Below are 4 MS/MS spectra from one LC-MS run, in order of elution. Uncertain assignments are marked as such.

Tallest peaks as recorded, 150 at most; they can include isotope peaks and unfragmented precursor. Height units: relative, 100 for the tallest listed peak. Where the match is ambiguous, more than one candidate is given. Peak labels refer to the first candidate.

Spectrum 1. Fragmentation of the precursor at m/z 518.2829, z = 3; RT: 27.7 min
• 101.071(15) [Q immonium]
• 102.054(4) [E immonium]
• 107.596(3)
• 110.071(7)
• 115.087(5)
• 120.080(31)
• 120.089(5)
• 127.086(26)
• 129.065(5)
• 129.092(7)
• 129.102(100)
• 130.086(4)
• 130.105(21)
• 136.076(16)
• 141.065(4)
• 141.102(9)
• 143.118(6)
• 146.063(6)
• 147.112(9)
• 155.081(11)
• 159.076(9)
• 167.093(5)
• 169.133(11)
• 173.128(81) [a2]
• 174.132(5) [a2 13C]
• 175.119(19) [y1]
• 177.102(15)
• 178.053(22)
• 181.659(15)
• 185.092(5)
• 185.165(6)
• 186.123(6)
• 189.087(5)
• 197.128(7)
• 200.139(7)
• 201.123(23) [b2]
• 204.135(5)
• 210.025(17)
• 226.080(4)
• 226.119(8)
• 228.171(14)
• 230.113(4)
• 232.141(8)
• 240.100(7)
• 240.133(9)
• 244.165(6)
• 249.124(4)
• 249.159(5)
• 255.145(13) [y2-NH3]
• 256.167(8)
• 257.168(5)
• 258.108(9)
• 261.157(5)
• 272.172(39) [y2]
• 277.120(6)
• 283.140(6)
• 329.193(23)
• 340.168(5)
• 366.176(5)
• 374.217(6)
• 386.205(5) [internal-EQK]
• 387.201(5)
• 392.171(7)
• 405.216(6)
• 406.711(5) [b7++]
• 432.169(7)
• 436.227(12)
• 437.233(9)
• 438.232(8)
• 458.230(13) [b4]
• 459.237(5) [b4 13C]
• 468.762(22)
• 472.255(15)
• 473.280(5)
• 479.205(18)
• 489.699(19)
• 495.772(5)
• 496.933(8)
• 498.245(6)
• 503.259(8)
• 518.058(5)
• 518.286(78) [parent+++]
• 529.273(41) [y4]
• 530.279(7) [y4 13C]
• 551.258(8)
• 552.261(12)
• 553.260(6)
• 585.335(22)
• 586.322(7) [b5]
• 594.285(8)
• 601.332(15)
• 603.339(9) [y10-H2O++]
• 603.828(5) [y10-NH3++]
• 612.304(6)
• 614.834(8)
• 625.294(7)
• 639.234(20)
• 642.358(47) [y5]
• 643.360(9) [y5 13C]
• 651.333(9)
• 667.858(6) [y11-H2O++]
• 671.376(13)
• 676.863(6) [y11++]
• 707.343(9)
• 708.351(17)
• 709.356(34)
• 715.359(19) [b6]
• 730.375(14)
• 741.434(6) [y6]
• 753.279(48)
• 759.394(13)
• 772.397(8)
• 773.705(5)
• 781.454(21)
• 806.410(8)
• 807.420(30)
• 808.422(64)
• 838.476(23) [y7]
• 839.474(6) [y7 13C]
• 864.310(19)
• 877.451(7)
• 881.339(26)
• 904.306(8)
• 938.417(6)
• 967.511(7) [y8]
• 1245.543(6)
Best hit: SLEQKEPVLAE(+57.02)PR
Match confidence: moderate
Other contenders: none

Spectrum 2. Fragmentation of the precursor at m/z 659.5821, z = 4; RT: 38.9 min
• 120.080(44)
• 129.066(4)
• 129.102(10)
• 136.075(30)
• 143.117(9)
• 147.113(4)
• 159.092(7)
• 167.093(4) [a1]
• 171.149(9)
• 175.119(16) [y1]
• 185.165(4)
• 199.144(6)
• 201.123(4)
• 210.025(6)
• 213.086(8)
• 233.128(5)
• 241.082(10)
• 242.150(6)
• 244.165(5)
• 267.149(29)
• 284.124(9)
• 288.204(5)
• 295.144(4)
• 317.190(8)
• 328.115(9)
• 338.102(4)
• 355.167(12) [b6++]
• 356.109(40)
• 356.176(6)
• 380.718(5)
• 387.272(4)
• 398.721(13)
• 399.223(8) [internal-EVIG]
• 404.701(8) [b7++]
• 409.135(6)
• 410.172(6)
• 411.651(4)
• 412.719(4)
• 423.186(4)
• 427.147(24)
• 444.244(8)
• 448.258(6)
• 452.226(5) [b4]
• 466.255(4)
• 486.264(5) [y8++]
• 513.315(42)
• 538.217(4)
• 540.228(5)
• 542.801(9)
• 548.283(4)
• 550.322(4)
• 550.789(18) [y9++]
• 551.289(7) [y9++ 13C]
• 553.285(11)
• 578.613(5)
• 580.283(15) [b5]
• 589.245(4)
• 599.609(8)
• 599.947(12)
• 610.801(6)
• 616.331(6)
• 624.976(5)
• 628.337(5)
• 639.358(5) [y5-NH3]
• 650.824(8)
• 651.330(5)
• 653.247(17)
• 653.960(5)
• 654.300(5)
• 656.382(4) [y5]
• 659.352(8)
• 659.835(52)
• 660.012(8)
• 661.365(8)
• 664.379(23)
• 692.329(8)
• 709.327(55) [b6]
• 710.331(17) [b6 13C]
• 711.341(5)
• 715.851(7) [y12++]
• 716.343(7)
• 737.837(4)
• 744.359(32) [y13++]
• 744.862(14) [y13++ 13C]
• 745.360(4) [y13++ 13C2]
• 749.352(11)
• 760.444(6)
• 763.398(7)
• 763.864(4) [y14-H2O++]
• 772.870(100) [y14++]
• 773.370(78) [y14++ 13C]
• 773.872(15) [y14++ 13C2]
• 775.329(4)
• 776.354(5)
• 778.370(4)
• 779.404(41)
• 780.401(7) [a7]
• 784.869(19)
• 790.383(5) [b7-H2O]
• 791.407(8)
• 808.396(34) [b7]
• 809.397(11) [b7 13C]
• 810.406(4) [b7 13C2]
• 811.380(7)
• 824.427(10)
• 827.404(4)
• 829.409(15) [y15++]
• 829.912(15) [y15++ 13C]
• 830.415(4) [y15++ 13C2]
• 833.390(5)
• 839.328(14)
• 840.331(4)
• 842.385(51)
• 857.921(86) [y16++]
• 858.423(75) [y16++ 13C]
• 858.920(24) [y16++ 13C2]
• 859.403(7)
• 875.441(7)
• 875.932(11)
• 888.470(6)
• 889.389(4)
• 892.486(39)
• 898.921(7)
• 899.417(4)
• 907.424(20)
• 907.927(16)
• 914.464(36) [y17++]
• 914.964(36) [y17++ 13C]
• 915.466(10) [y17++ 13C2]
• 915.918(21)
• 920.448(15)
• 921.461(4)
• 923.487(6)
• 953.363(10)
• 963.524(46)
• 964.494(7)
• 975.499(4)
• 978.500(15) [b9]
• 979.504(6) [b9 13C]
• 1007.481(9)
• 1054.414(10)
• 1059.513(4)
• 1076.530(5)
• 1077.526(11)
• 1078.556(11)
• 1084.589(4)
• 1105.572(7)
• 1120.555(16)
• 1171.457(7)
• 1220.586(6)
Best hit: H(+57.02)SLGQEVIGIGGSQDESEVPVRER
Match confidence: low
Other contenders: (+57.02)-HSLGQEVIGIGGSQDESEVPVRER (very low)

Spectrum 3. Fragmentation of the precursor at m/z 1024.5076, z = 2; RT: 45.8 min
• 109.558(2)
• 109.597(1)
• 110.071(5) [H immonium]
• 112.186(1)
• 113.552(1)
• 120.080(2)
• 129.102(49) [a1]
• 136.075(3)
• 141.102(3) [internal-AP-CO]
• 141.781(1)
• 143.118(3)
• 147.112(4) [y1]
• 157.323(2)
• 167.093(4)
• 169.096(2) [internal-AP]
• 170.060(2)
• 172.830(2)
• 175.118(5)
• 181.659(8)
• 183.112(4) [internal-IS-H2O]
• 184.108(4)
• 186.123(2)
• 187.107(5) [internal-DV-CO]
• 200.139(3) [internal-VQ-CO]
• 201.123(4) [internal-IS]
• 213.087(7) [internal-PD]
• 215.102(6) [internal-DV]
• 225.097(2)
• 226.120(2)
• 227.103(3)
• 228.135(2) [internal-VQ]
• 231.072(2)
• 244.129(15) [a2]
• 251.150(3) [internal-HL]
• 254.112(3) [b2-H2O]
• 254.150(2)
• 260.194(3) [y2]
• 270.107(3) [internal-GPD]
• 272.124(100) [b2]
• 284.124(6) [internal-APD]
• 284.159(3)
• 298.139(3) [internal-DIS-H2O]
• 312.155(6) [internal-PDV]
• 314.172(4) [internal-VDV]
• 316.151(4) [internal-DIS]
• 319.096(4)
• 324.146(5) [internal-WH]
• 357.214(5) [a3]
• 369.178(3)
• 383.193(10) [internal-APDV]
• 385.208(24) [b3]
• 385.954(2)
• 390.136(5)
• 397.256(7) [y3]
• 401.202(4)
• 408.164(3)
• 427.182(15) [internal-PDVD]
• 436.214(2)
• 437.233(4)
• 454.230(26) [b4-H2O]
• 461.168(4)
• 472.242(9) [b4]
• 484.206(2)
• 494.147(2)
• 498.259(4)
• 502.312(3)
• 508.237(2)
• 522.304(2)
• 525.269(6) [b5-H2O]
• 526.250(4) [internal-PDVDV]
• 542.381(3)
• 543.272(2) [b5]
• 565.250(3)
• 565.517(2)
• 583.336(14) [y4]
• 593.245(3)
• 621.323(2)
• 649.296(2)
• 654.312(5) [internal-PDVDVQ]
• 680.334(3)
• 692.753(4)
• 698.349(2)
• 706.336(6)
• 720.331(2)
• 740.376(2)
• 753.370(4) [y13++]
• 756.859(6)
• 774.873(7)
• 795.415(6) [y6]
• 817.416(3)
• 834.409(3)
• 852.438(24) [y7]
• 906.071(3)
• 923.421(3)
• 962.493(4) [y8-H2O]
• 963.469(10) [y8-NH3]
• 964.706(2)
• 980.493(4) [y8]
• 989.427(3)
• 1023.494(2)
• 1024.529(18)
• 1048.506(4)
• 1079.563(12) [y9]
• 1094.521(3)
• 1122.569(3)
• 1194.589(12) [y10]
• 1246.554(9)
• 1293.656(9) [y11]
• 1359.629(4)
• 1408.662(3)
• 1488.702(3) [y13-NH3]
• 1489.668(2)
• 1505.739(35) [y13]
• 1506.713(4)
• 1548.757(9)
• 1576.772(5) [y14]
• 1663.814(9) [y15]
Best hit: (+57.02)-VDISAPDVDVQGPDWHLK
Match confidence: low
Other contenders: VD(+57.02)ISAPDVDVQGPDWHLK (very low)

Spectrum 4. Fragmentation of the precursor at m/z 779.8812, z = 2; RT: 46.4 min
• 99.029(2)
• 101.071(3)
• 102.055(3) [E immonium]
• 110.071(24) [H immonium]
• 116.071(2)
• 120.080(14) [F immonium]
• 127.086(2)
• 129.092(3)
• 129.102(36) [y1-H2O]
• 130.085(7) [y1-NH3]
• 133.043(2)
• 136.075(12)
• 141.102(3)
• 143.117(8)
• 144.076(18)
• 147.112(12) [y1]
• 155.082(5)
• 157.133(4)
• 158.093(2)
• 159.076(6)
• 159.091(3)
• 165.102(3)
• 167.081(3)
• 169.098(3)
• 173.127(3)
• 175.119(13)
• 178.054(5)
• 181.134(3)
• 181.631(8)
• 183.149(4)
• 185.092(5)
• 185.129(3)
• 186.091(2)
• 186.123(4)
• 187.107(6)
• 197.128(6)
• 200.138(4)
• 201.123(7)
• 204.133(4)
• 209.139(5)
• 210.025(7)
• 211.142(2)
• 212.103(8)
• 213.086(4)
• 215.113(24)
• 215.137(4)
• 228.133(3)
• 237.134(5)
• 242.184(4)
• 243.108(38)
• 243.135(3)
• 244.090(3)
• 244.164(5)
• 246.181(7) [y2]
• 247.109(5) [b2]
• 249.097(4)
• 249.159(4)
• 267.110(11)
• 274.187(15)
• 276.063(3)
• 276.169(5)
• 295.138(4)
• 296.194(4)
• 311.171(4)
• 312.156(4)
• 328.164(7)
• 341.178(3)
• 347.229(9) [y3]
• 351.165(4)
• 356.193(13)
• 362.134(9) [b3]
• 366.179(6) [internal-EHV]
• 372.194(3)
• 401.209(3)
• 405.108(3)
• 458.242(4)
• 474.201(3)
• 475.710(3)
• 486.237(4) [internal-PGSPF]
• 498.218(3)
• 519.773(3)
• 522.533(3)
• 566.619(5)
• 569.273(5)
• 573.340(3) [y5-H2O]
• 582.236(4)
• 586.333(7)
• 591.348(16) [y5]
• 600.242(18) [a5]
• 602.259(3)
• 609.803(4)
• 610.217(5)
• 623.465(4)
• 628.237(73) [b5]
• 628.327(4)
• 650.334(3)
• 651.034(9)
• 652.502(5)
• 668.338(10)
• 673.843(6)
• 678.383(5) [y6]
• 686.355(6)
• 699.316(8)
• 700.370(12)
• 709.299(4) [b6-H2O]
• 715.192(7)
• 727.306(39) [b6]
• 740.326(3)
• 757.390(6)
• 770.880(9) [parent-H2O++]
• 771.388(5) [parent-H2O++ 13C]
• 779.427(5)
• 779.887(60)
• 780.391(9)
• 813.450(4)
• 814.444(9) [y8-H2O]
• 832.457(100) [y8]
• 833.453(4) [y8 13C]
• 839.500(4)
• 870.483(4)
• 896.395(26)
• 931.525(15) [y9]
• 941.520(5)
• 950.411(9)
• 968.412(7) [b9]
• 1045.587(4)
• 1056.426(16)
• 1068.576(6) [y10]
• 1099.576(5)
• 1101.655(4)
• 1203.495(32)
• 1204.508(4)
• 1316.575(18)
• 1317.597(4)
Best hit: (+27.99)-FADEHVPGSPFTVK
Match confidence: high
Other contenders: none

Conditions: Source species: Mus musculus. Proteolysis: trypsin. Acquired on Orbitrap Eclipse with HCD.